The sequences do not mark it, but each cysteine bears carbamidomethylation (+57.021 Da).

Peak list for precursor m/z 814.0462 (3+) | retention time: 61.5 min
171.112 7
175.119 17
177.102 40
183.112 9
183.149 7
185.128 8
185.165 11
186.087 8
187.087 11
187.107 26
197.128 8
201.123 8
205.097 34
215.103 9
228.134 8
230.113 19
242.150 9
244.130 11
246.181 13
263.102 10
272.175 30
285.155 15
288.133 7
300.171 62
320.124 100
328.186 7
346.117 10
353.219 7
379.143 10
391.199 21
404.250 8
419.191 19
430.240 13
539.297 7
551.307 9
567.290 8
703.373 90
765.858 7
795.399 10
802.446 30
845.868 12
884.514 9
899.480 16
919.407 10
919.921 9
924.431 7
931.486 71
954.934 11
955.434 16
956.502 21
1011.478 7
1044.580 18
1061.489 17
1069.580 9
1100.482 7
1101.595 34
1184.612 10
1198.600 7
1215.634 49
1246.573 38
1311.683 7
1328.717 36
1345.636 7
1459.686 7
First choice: GFDVIAFCANVGQHEEDFSAVK (99%)
Chemical formula: C108H158N28O35S; Precursor error: +0.1 ppm; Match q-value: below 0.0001; Source protein: Argininosuccinate synthase (PTTT1_LOCUS7083, A0A8J9SPG7); Protein's organism: Phaeodactylum tricornutum
Explained peaks: 320.124 [b3], 177.102 [a2], 1246.573 [y11], 205.097 [b2], 391.199 [a4], 419.191 [b4], 1061.489 [y9], 955.434 [y17(2+) iso1], 285.155 [internal-ANV], 246.181 [y2], 845.868 [y15(2+)], 954.934 [y17(2+)], 187.087 [b2-18], 379.143 [internal-AFC], 346.117 [internal-CAN], 919.407 [y16(2+)], 795.399 [y7], 404.250 [y4], 1459.686 [y13], 924.431 [y8], 765.858 [y14(2+)], 1345.636 [y12], 1011.478 [y18(2+)], 328.186 [internal-DVI]
Probable co-eluting peptide: MALQDLGPVCIPGTR, 2+, precursor 814.41. Ions: 175.119 [y1], 430.240 [y4], 899.480 [y8], 956.502 [y9], 1069.580 [y10], 1184.612 [y11], 1198.600 [b11]

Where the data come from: The sample was taken from Phaeodactylum tricornutum. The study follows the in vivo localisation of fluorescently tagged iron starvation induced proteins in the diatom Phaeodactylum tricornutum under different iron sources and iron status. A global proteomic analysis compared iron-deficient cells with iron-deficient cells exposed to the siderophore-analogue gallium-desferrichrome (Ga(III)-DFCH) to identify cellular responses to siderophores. The sample: material: cells. Digestion of the proteins employed trypsin. Instrument for these spectra: Q Exactive Plus.